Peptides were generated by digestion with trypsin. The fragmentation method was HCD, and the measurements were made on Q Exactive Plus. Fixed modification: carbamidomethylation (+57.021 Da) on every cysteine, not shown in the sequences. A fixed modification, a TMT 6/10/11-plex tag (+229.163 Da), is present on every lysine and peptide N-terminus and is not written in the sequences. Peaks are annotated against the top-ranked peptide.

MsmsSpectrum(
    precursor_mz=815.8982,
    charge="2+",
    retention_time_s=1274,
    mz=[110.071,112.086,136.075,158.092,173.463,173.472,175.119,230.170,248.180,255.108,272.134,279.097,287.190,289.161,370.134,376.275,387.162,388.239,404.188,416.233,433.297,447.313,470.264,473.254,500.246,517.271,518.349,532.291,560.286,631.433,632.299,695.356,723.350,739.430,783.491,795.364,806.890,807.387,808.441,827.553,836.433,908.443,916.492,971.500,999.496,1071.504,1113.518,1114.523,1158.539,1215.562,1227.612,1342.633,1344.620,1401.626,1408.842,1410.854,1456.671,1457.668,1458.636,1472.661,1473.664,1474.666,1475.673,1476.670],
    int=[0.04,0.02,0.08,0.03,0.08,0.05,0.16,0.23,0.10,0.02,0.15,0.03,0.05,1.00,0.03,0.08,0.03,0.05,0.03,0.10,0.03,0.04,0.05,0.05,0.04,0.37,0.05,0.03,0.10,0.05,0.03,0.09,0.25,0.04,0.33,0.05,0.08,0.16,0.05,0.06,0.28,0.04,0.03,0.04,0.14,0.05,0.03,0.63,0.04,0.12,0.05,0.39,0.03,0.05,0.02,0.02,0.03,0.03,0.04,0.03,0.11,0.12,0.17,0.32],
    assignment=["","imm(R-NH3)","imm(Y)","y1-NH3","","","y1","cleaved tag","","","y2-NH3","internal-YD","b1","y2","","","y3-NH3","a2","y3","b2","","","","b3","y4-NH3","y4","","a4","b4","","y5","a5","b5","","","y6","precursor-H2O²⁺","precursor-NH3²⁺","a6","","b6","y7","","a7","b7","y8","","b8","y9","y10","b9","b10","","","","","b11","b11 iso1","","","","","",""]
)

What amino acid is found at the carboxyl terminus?
Arginine, symbol R.

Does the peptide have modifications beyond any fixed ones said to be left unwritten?
None.

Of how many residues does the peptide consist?
Peptide length = 12 residues.

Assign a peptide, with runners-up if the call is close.
1. GEGSYLYDIDNR, very strong, 99%